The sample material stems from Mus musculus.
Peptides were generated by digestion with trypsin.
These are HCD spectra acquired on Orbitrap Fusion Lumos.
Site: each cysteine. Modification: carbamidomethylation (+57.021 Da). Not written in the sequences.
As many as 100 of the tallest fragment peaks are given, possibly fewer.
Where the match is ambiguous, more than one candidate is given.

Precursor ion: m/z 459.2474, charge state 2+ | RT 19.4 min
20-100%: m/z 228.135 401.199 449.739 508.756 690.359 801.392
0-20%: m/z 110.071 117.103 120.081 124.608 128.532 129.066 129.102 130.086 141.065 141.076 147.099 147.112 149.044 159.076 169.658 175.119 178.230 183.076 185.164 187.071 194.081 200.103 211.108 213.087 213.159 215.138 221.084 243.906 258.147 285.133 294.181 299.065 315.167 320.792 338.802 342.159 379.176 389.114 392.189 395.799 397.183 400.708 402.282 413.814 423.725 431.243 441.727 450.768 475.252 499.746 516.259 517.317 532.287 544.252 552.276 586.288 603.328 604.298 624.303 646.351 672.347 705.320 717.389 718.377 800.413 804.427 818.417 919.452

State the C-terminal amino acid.
Lysine (K)

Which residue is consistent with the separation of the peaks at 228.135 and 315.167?
They sit 87.032 apart, and that matches serine (S) (residue mass 87.032).

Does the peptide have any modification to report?
No modifications to list.

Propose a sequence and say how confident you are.
VQSATHFK (99%)

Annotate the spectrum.
y6 at 690.359 | y7-NH3++ at 401.199 | y7-NH3 at 801.392 | b2 at 228.135 | y7-H2O++ at 400.708 | y7 at 818.417 | b2-NH3 at 211.108 | y1 at 147.112 | int(SATH) at 397.183 | y5 at 603.328 | y1-H2O at 129.102 | int(SA-H2O) at 141.065 | y6-H2O at 672.347 | y4 at 532.287 | int(SA) at 159.076 | y3 at 431.243 | y2 at 294.181 | y7-H2O at 800.413 | b6 at 624.303 | y1-NH3 at 130.086 | immonium H at 110.071 | y5-NH3 at 586.288 | int(HF) at 285.133 | b3 at 315.167 | immonium F at 120.081

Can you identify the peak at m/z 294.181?
m/z: 294.181 | Ion: y2 | Description: the last 2 residues (FK), charge 1+

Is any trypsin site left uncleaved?
Missed sites: 0.

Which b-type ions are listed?
b2, b3 and b6.

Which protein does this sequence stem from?
Vacuolar protein sorting-associated protein 4A (Vps4a, Q8VEJ9), residues 349 to 356; the same sequence is also encoded elsewhere (other genes: 1).